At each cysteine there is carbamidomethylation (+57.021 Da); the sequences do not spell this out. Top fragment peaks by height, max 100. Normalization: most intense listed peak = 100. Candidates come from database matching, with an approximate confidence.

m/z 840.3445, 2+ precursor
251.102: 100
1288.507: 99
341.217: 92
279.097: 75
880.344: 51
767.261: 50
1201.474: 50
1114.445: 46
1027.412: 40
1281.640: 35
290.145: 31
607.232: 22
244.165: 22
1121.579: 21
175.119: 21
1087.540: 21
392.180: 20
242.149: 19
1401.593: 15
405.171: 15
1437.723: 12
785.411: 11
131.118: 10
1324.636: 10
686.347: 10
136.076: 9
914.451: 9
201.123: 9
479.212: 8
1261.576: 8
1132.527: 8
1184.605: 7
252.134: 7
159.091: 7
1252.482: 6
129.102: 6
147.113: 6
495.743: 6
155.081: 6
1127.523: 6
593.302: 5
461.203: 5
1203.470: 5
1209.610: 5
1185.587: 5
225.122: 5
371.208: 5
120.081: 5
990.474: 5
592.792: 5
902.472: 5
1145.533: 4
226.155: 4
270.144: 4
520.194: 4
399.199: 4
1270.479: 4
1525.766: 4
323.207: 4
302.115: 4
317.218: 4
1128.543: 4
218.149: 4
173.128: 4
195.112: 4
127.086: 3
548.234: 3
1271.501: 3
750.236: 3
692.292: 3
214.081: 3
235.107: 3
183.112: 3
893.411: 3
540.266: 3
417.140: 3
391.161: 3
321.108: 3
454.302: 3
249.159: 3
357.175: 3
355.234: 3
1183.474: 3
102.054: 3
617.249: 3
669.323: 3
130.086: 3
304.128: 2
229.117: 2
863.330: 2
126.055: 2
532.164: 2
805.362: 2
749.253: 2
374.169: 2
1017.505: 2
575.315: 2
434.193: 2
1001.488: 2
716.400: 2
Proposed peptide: DYLSSSFLCSDDDR
Confidence in the match: confident, 99%
Close rivals: none close
Modifications: only the fixed ones
Chemical formula: C69H102N18O29S
Error: -2.2 ppm
Share of listed intensity explained: 58%
Bond coverage: 12 of 13
Neutral mass: 1678.674 Da
Order not shown by the fragments: D1-Y2
Ions assigned: 120.081 [F immonium]; 136.076 [Y immonium]; 173.128 [internal LS-CO]; 175.119 [y1]; 183.112 [internal LS-H2O]; 201.123 [internal LS]; 235.107 [internal SF]; 251.102 [a2]; 279.097 [b2]; 290.145 [y2]; 374.169 [b3-H2O]; 392.180 [b3]; 405.171 [y3]; 461.203 [b4-H2O]; 479.212 [b4]; 520.194 [y4]; 548.234 [b5-H2O]; 607.232 [y5]; 692.292 [y12-H2O(2+)]; 749.253 [y6-H2O]; 750.236 [y6-NH3]; 767.261 [y6]; 880.344 [y7]; 1027.412 [y8]; 1114.445 [y9]; 1183.474 [y10-H2O]; 1201.474 [y10]; 1288.507 [y11]; 1401.593 [y12]

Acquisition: Sample conditions: material: cells. The protease here was trypsin. Instrument: Orbitrap Fusion Lumos.